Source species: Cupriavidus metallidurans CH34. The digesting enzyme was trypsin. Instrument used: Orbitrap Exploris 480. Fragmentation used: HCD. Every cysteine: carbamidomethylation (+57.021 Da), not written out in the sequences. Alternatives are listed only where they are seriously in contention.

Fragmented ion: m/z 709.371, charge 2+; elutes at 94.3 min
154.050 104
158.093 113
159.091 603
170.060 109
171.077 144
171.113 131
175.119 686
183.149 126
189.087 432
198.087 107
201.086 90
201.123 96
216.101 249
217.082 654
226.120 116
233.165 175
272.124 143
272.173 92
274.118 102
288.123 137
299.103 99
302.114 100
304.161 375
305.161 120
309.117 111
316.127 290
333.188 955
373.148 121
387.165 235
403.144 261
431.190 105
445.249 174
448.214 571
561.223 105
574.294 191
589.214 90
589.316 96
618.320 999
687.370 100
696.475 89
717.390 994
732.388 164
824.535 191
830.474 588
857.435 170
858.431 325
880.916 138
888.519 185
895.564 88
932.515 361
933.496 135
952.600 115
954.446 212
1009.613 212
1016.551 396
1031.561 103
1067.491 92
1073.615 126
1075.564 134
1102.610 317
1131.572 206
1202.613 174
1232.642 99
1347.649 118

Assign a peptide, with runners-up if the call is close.
WEAVTVTLVDER, 99%

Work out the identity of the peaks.
158.093 -> y1-NH3, 159.091 -> W immonium, 175.119 -> y1, 304.161 -> y2, 316.127 -> b2, 387.165 -> b3, 732.388 -> y6, 1031.561 -> y9, 1102.610 -> y10